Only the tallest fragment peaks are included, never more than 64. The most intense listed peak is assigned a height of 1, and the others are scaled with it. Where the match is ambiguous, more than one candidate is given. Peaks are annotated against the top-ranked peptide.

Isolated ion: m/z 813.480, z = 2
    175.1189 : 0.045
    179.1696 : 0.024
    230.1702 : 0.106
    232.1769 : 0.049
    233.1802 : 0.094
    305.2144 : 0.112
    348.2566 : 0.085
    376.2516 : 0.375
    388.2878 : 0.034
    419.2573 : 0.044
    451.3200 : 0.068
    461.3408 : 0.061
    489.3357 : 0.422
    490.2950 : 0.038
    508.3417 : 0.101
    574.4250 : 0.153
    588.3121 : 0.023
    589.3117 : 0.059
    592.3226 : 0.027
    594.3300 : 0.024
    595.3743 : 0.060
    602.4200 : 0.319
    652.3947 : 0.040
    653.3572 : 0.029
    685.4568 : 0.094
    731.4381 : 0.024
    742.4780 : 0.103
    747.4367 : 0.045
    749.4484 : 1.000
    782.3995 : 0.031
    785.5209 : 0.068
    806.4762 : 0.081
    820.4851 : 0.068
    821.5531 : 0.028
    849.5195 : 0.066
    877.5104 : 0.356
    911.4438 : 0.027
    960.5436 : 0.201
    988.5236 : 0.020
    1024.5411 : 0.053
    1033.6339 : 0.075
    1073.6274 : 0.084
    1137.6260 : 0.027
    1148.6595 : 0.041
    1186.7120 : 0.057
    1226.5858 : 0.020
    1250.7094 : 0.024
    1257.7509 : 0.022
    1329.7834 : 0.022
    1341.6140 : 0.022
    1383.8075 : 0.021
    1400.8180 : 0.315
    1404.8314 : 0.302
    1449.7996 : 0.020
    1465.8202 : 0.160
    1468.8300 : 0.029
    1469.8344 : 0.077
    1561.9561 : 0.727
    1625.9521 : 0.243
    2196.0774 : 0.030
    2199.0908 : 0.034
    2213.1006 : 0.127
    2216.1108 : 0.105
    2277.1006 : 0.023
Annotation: tag ion = 305.2144, a1 = 348.2566, b1 = 376.2516, y1 = 451.3200, a2 = 461.3408, b2 = 489.3357, y2 = 508.3417, a3 = 574.4250, y3 = 595.3743, b3 = 602.4200, y4 = 652.3947, b4-CH4SO = 685.4568, b4-H2O = 731.4381, b5-CH4SO = 742.4780, b4 = 749.4484, b5 = 806.4762, y6 = 820.4851, a6 = 849.5195, b6 = 877.5104, y8-CH4SO = 960.5436, y8 = 1024.5411, y9-CH4SO = 1073.6274, y9 = 1137.6260, y10-CH4SO = 1186.7120, y10 = 1250.7094, parent = 1625.9521
Interpretation: [+304.2071]-ALIM[+15.9949]GAPGSGK[+304.2071], confident
PTMs: a TMTpro tag on the N-terminus, oxidation on M4 and a TMTpro tag on K11
Chemical formula: C59[13C]14H126N14[15N]4O20S
Matched intensity: 59%
Cleavages seen: 10 of 10
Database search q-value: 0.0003
Protein: GTP:AMP phosphotransferase AK3, mitochondrial (AK3, A0A9F2R087)
Observed mass: 1624.945 Da

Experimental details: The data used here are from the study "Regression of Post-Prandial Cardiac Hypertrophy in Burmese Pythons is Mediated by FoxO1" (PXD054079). The sample analysed here came from Python bivittatus. Recorded for this sample: material: heart ventricle tissue; mixed: pooled feeding timepoints (TMT multiplex). Protease for the digest: trypsin. The instrument was Q Exactive HF-X. Peaks come from MaxQuant's processed lists, in which most multiply charged fragments are given as 1+.